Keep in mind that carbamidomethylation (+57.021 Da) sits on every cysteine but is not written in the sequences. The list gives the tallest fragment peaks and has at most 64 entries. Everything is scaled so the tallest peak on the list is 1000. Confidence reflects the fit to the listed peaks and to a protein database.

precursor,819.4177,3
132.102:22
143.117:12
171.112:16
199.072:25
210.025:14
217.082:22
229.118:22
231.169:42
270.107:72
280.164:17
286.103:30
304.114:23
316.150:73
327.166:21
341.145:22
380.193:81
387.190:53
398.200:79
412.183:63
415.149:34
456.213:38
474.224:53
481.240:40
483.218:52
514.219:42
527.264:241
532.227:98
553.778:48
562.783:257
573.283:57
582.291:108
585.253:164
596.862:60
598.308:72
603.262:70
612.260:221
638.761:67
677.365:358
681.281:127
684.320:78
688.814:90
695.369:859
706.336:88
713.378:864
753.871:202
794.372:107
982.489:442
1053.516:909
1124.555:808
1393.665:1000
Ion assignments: y1 132.102 | y2 231.169 | b4 327.166 | b5 398.200 | b8 713.378 | b11 982.489 | b12 1053.516 | b13 1124.555 | b5-H2O 380.193 | b6-H2O 481.240 | b7-H2O 582.291 | b8-H2O 695.369 | b16-H2O 1393.665 | int(VA-CO) 143.117 | int(VA) 171.112 | int(ES-H2O) 199.072 | int(ES) 217.082 | int(VE) 229.118 | int(PDG) 270.107 | int(ESS-H2O) 286.103 | int(ESS) 304.114 | int(VES) 316.150 | int(PDGA) 341.145 | int(PDGAA) 412.183 | int(PDGAAA) 483.218
Best match: TGPAATTLPDGAAAESLVESSEVAVI
Probability correct: 90%
Formula: C105H174N26O41; Calculated mass: 2455.2330 Da; Mass error: -0.7 ppm; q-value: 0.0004; Protein's organism: Homo sapiens; Precursor neutral mass: 2455.231 Da; Termini: one end was not made by the enzyme

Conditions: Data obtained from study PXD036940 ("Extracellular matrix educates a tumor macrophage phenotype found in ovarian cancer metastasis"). Source organism: Homo sapiens. Experimental condition: clinical group: ovarian cancer metastasis; extract: ECM enrichment, urea solubilization, trypsin digest. The protein sample was treated with trypsin for digestion. Acquisition was done on Q Exactive.